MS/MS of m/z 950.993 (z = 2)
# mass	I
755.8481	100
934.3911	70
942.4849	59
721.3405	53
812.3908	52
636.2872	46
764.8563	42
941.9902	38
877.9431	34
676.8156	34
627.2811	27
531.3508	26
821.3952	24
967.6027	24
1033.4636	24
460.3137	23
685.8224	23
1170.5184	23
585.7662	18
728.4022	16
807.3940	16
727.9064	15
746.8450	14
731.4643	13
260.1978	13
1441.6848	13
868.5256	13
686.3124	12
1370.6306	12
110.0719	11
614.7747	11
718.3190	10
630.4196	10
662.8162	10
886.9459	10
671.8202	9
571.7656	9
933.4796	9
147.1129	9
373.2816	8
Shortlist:
1) PSFDRDTDVHTVASLLK, 99%
Monoisotopic mass: 1899.9690 Da | Protein match: Rho GTPase-activating protein 25 (ARHGAP25, P42331) | Order not shown by the fragments: P1-D4, R5-D6, T7-D8
Ion assignments: b14-H2O++ 755.8481, b8 934.3911, precursor-NH3++ 942.4849, b13++ 721.3405, b15-H2O++ 812.3908, b11++ 636.2872, b14++ 764.8563, precursor-H2O++ 941.9902, b16++ 877.9431, b12-H2O++ 676.8156, b11-H2O++ 627.2811, y5 531.3508, b15++ 821.3952, y9 967.6027, b9 1033.4636, y4 460.3137, b12++ 685.8224, b10 1170.5184, b10++ 585.7662, y13++ isotope 728.4022, y13++ 727.9064, y7 731.4643, y2 260.1978, b13 1441.6848, y8 868.5256, b12 1370.6306, imm H 110.0719, b6 718.3190, y6 630.4196, y1 147.1129, y3 373.2816

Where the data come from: The biological material was derived from Homo sapiens. Enzyme used for proteolysis: trypsin. Ion dissociation was performed by HCD.